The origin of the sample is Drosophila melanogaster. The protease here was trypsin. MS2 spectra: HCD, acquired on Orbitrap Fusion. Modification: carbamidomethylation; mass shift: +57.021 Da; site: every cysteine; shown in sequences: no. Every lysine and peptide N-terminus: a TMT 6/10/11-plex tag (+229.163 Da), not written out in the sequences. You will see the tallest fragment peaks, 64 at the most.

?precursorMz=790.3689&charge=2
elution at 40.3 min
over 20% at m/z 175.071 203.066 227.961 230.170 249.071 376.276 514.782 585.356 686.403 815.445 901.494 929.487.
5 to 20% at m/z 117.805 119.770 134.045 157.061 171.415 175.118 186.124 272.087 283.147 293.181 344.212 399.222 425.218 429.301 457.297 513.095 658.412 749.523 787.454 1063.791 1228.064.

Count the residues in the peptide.
12 residues.

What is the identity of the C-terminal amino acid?
Aspartate [D].

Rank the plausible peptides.
NLQTENVESSDD
Estimated probability: 99%

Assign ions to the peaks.
134.05 -> y1; 249.07 -> y2; 344.21 -> b1; 457.30 -> b2; 585.36 -> b3; 686.40 -> b4; 815.45 -> b5; 929.49 -> b6; 429.30 -> a2; 658.41 -> a4; 787.45 -> a5; 901.49 -> a6; 157.06 -> int. SS-H2O; 175.07 -> int. SS; 203.07 -> int. SD; 230.17 -> whole tag

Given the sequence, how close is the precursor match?
Computed m/z 790.3679, giving +1.3 ppm error.